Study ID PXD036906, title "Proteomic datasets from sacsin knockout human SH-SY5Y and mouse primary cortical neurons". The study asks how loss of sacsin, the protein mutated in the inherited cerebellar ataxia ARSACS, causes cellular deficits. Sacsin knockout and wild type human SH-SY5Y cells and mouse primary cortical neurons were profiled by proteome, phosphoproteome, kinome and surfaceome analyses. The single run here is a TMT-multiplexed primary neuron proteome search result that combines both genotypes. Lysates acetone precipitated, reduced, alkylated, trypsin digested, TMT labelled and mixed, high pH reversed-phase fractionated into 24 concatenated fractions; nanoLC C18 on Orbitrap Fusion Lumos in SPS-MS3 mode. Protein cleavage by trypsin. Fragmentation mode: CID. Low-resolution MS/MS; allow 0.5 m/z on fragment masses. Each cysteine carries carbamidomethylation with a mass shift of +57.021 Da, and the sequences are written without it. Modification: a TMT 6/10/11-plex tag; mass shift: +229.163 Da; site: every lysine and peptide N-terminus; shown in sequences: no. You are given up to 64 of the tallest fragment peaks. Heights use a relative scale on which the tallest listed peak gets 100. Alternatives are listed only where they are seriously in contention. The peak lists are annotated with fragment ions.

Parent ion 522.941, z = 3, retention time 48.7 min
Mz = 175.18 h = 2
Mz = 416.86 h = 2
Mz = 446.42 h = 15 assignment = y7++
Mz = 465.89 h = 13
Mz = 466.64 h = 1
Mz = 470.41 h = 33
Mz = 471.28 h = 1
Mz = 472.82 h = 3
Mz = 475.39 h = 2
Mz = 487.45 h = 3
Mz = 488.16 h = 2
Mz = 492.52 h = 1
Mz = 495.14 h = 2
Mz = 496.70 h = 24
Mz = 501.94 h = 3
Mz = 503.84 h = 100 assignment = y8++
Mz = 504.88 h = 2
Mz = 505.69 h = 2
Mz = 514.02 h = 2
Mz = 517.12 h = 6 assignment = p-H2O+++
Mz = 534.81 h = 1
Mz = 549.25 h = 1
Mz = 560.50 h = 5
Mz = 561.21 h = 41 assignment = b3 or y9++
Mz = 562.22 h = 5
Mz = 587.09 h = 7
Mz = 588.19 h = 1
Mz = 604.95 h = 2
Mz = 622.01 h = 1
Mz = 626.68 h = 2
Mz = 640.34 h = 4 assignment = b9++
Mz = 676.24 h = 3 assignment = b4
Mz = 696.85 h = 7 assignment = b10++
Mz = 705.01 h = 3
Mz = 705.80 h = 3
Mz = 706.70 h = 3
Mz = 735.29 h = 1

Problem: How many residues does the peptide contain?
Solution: 11 amino acid residues.

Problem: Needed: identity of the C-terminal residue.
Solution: That is arginine (R).

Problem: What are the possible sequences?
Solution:
* ESDDRFSNVIR (prob. 0.99)

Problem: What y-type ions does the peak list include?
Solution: y7 and y8.